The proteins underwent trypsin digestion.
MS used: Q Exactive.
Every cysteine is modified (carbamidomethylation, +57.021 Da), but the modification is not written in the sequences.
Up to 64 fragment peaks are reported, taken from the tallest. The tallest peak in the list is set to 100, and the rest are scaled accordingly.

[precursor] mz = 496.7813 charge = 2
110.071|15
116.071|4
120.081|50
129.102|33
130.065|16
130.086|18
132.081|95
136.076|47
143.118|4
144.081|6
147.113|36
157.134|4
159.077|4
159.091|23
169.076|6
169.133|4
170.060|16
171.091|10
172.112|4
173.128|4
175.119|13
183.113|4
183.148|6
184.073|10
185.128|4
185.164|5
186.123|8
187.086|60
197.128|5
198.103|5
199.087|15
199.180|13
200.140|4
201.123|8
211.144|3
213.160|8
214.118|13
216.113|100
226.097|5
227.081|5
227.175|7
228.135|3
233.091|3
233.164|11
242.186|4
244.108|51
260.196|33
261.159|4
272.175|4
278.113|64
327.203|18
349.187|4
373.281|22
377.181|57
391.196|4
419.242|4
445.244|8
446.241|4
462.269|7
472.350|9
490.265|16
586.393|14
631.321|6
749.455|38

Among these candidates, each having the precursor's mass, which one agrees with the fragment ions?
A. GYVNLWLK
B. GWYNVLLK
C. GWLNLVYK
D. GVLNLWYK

Candidate B, GWYNVLLK.

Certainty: high, 99%
Peak assignments:
216.11: a2
377.18: int(YNV)
244.11: b2
136.08: Y immonium
749.46: y6
147.11: y1
129.10: y1-H2O
260.20: y2
159.09: W immonium
373.28: y3
130.09: y1-NH3
327.20: int(NVL)
490.27: int(YNVL)
586.39: y5
472.35: y4
226.10: b2-H2O
242.19: y2-H2O